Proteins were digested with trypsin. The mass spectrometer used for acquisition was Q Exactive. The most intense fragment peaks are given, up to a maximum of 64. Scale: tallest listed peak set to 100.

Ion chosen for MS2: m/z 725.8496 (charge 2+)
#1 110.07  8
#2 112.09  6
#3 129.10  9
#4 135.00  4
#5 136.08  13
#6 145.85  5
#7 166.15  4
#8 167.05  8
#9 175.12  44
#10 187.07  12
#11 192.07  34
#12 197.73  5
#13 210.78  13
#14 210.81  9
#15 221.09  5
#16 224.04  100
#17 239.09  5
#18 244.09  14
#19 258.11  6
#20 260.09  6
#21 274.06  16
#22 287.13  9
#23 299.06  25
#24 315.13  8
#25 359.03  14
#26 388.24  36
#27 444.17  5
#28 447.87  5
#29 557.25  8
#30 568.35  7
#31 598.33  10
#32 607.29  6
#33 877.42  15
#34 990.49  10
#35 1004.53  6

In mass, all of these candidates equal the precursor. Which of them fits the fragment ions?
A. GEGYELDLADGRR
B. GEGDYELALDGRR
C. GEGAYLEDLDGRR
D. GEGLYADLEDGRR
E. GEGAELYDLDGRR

Pick E, GEGAELYDLDGRR. Count the b and y ions that match: 4 for A, 4 for B, 5 for C, 4 for D and 7 for E.

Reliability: high, 99%
Peaks accounted for: 112.09 [Imm-R-NH3] | 136.08 [Imm-Y] | 175.12 [y1+] | 187.07 [b2+] | 244.09 [b3+] | 258.11 [internal-EGA] | 287.13 [a4+] | 315.13 [b4+] | 388.24 [y3+] | 444.17 [b5+] | 557.25 [b6+] | 598.33 [y5-H2O+] | 877.42 [y7-NH3+] | 990.49 [y8-NH3+]